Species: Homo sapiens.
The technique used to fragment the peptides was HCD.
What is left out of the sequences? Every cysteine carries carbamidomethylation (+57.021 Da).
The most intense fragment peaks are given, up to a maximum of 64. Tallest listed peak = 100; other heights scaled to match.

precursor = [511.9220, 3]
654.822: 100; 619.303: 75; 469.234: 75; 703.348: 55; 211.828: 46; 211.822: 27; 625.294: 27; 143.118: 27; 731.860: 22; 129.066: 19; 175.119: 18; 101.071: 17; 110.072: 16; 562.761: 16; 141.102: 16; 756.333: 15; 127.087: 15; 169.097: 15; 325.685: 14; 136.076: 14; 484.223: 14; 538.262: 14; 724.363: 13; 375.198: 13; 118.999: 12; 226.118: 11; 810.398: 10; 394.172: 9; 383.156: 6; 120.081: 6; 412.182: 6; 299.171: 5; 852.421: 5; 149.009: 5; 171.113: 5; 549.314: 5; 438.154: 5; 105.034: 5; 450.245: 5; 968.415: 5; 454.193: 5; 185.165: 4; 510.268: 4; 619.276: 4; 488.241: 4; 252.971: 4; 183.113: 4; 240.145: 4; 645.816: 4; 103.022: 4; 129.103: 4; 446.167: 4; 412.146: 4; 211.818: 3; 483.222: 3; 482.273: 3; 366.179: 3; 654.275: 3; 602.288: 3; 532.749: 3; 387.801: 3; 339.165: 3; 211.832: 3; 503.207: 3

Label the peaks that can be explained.
- a(2), 101.071
- b(2), 129.066
- imm Y, 136.076
- PA-CO internal, 141.102
- PA internal, 169.097
- y(1), 175.119
- b(3), 226.118
- y(3), 375.198
- y(12)+++, 469.234
- LRPD internal, 482.273
- y(13)+++, 488.241
- y(4), 538.262
- b(6)-NH3, 549.314
- y(9)++, 562.761
- y(10)++, 619.303
- y(5), 625.294
- y(11)-H2O++, 645.816
- y(11)++, 654.822
- y(12)++, 703.348
- y(13)++, 731.860
- y(6), 756.333
- y(8), 968.415

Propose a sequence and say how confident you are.
AGPALRPDMSYAER (high, 99%)